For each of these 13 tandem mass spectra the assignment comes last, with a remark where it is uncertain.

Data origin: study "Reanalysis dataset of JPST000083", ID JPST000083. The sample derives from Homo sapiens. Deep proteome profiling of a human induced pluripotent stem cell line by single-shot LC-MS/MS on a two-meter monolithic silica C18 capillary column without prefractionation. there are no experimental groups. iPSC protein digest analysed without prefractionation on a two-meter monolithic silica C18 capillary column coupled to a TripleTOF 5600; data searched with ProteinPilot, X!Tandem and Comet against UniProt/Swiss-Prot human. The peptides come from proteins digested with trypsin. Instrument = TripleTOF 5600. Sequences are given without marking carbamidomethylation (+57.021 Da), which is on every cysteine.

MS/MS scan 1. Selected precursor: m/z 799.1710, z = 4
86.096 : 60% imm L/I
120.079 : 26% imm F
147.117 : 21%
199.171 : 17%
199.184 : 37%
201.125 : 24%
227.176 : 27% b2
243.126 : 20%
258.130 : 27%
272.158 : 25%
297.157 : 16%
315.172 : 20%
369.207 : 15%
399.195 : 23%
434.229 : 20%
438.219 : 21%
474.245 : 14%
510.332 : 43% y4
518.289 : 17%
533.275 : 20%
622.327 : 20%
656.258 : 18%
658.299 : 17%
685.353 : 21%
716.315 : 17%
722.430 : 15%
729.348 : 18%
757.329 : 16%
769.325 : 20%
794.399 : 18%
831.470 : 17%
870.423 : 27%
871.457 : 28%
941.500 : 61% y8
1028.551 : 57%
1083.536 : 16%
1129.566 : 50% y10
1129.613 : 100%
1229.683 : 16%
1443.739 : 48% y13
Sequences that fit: {"LLSSGSFGNLENLSLAFTNVTSACAEHLIK": "60%"}
Observed mass: 3192.655 Da

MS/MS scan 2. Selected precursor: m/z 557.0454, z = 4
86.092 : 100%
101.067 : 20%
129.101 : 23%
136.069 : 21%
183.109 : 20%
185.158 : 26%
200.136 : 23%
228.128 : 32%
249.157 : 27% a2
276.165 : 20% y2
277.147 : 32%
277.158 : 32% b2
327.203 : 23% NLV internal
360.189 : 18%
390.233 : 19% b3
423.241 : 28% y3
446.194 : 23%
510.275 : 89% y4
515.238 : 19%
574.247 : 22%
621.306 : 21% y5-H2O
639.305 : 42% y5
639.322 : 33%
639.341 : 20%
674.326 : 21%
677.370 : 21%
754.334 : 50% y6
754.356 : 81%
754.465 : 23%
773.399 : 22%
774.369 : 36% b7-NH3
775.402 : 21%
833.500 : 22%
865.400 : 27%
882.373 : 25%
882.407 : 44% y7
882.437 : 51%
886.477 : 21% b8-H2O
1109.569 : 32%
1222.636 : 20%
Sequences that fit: {"IYLTADNLVLNLQDESFTR": "90%"}
Calculated monoisotopic mass: 2224.1376 Da | Protein: Prohibitin-2 (PHB2, Q99623) | Observed mass: 2224.152 Da

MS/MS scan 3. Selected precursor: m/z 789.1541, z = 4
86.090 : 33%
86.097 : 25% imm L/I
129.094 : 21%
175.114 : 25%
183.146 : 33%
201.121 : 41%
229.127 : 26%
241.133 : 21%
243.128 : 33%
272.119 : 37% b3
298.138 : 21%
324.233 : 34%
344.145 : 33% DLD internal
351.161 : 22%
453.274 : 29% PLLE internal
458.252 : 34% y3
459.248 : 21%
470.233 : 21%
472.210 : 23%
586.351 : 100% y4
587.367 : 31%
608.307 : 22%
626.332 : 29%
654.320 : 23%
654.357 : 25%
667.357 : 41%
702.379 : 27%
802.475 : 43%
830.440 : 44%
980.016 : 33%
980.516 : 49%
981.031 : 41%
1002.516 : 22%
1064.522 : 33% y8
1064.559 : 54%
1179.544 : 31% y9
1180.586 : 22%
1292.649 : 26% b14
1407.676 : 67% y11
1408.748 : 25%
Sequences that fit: {"GVDLDAPGSINGVPLLEVDLDSFEDKPWR": "90%"}
Calculated monoisotopic mass: 3152.5666 Da | Protein: Pre-mRNA 3'-end-processing factor FIP1 (FIP1L1, Q6UN15) | Observed mass: 3152.587 Da

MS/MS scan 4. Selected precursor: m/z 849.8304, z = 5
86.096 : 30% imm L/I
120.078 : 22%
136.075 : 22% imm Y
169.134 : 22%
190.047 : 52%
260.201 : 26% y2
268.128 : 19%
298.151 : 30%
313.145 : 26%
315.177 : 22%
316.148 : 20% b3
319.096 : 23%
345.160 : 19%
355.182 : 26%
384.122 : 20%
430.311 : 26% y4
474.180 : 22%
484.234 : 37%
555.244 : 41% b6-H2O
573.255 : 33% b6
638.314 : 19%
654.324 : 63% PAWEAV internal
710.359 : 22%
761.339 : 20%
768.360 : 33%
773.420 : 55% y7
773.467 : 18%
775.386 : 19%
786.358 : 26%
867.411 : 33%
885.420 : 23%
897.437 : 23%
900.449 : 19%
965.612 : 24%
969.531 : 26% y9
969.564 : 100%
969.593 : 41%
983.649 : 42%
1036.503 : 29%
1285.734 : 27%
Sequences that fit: {"VTDADAPNTPAWEAVYTILNDDGGQFVVTTNPVNNDGILK": "60%"}
Observed mass: 4244.116 Da

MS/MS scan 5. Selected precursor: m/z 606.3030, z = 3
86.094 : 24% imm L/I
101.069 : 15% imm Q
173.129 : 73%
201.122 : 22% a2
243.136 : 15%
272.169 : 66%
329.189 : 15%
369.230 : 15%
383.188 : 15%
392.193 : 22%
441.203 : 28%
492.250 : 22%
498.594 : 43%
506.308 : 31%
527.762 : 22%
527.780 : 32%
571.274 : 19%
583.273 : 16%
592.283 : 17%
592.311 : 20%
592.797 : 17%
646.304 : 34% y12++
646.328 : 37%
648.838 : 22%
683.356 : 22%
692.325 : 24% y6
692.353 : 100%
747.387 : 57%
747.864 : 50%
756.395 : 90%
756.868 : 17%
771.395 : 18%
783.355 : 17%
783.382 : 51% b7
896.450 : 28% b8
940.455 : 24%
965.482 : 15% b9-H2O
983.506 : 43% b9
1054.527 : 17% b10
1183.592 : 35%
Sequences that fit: {"VEISPEQLSAASTEAER": "90%"}
Calculated monoisotopic mass: 1815.8850 Da | Protein: Lys-63-specific deubiquitinase BRCC36 (BRCC3, P46736) | Observed mass: 1815.887 Da

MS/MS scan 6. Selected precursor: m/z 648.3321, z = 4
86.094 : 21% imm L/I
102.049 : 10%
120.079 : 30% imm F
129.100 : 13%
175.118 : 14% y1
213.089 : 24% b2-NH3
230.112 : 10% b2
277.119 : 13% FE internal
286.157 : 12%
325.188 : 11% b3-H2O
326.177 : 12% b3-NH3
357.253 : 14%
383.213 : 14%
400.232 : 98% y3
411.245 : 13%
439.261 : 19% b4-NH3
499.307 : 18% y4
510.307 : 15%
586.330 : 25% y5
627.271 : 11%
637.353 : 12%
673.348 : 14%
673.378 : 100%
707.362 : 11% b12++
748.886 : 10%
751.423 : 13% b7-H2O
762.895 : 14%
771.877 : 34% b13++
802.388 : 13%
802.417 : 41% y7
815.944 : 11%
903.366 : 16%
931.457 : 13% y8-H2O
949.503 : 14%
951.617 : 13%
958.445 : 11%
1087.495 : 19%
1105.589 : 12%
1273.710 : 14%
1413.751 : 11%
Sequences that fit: {"QTLLALEKEEEEEVFESSVPQR": "90%"}
Calculated monoisotopic mass: 2589.2810 Da | Protein: Mitotic checkpoint serine/threonine-protein kinase BUB1 beta (BUB1B, O60566) | Observed mass: 2589.299 Da

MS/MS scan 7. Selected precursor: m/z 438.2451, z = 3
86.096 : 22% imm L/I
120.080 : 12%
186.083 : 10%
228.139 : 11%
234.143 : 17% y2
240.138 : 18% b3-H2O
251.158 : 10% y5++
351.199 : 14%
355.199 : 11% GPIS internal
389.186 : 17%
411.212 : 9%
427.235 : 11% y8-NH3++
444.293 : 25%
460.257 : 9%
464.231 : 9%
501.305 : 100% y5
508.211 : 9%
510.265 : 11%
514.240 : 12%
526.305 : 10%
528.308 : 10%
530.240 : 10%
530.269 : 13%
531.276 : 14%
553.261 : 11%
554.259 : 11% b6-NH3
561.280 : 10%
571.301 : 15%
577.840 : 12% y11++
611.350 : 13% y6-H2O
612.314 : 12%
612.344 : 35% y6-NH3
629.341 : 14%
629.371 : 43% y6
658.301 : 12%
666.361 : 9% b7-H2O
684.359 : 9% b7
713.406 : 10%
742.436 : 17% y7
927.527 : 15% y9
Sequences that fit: {"GTVQGQLQGPISK": "99%"}
Calculated monoisotopic mass: 1311.7147 Da | Protein: Acylphosphatase-1 (ACYP1, P07311) | Observed mass: 1311.713 Da

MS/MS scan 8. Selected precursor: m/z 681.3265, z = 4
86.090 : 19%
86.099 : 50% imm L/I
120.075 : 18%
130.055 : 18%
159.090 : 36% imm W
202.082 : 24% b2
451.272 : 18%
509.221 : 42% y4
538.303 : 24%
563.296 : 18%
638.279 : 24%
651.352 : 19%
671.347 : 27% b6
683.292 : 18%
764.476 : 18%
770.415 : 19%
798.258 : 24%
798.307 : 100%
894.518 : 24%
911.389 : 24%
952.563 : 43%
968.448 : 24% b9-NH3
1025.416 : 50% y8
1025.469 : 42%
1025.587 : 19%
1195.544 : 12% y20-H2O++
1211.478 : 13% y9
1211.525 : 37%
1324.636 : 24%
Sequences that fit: {"NSIENIANETVNVLWNICECSSR": "60%"}
Observed mass: 2721.277 Da

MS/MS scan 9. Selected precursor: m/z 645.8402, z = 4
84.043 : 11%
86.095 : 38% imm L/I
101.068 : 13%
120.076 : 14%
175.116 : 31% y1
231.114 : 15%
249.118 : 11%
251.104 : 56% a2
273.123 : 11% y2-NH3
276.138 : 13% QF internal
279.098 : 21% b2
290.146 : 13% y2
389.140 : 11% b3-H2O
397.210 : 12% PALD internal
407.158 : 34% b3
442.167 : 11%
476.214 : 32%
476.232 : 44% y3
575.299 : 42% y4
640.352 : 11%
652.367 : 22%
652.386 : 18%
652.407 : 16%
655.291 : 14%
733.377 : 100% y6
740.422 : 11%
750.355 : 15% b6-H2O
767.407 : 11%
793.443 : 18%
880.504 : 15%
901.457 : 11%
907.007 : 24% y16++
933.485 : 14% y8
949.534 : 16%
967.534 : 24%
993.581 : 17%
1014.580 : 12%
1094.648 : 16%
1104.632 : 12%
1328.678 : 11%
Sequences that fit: {"DYQFTILDVRPALDSLSAVWDR": "90%"}
Calculated monoisotopic mass: 2579.3020 Da | Protein: Holocytochrome c-type synthase (HCCS, P53701) | Observed mass: 2579.332 Da

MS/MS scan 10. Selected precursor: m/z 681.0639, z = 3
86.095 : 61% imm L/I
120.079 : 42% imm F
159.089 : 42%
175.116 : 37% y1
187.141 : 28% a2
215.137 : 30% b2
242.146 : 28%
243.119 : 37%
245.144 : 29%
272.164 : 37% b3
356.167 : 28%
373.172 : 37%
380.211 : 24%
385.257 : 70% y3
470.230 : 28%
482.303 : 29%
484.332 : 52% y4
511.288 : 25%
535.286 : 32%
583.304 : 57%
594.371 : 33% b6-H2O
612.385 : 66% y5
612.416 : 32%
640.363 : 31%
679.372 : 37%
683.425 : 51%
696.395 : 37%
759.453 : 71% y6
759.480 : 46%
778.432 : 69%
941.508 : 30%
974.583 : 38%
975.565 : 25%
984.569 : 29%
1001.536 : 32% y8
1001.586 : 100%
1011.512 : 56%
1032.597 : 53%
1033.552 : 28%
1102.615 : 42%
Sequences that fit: {"TLGLNIAPFINQFQVPIR": "90%"}
Calculated monoisotopic mass: 2040.1520 Da | Protein: Protein arginine N-methyltransferase 9 (PRMT9, Q6P2P2) | Observed mass: 2040.170 Da

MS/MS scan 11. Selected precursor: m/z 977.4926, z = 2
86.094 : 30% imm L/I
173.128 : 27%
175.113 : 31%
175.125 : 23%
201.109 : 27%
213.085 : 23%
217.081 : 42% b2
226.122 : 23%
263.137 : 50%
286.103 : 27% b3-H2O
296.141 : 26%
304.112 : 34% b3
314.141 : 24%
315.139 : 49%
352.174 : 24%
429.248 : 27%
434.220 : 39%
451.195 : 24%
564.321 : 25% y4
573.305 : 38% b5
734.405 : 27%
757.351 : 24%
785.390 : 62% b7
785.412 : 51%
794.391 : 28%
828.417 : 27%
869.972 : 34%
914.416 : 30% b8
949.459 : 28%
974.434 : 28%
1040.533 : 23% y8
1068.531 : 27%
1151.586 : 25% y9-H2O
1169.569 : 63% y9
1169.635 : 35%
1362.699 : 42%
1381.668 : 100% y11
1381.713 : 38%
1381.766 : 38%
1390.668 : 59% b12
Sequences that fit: {"SESIRPDEFSLEIFER": "90%"}
Calculated monoisotopic mass: 1952.9480 Da | Protein: 1-phosphatidylinositol 4,5-bisphosphate phosphodiesterase beta-3 (PLCB3, Q01970) | Observed mass: 1952.971 Da

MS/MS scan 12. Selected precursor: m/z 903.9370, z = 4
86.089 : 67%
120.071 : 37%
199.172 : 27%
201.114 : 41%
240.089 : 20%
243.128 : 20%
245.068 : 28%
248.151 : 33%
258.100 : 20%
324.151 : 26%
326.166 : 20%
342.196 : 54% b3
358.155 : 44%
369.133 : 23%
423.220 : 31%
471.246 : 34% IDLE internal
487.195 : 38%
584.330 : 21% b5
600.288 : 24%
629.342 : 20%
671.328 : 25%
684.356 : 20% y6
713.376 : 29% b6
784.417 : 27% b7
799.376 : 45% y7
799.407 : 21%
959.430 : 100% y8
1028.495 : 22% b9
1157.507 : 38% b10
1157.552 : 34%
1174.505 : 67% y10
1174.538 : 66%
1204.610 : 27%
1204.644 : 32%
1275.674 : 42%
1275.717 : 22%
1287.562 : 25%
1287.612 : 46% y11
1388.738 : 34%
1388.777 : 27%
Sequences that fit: {"IIDLEEAEDEIEDIQQEITVLSQCDSSYVTK": "90%"}
Calculated monoisotopic mass: 3611.6924 Da | Protein: Serine/threonine-protein kinase 26 (STK26, Q9P289) | Observed mass: 3611.719 Da

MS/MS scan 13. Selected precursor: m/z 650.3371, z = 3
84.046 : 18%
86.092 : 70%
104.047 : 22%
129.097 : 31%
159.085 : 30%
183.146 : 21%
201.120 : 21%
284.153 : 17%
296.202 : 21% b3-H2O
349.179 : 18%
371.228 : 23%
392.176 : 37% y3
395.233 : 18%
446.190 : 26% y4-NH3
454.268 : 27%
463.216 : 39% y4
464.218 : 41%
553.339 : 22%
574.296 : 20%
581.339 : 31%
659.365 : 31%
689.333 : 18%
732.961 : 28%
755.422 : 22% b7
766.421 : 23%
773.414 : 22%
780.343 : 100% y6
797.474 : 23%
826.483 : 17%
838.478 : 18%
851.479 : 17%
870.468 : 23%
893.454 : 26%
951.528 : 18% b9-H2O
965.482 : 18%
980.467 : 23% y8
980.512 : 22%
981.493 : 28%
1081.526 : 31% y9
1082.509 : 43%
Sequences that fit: {"ISLAWSPITSLMWACGR": "90%"}
Calculated monoisotopic mass: 1947.9699 Da | Protein: GATOR2 complex protein MIOS (MIOS, Q9NXC5) | Observed mass: 1947.989 Da